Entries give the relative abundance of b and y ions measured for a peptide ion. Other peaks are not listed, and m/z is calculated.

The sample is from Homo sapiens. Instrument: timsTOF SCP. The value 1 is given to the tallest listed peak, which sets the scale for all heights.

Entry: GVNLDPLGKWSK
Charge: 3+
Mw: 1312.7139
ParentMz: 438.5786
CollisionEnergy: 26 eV
mz: [384.2242, 408.2423, 465.7558, 522.2979, 579.3193, 605.3406, 718.4246, 815.4774, 930.5043]
intensity: [0.67, 1.00, 0.66, 0.69, 0.70, 0.96, 0.85, 0.57, 0.20]
ann: ["b4", "y7(2+)", "y8(2+)", "y9(2+)", "y10(2+)", "y5", "y6", "y7", "y8"]

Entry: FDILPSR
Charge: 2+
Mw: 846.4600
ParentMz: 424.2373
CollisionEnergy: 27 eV
mz: [262.1510, 263.1026, 359.2037, 376.1867, 472.2878, 585.3719, 700.3988]
intensity: [0.51, 0.39, 0.92, 0.05, 1.00, 0.99, 0.44]
ann: ["y2", "b2", "y3", "b3", "y4", "y5", "y6"]

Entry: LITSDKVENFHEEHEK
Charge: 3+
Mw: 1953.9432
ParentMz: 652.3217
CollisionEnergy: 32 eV
mz: [227.1754, 328.2231, 404.6828, 500.7691, 530.2820, 542.2569, 574.3033, 658.3770, 671.2995, 713.3415, 770.8550, 771.8754, 808.3584, 814.3710, 840.4048, 864.8948, 904.9261, 921.4368, 1069.4697]
intensity: [0.91, 0.65, 0.92, 0.94, 0.46, 0.23, 0.08, 0.38, 0.74, 0.74, 1.00, 0.81, 0.50, 0.69, 0.35, 0.87, 0.78, 0.98, 0.23]
ann: ["b2", "b3", "y6(2+)", "b9(2+)", "b5", "y4", "b10(2+)", "b6", "y5", "y11(2+)", "y12(2+)", "b13(2+)", "y6", "y13(2+)", "b14(2+)", "y14(2+)", "b15(2+)", "y15(2+)", "y8"]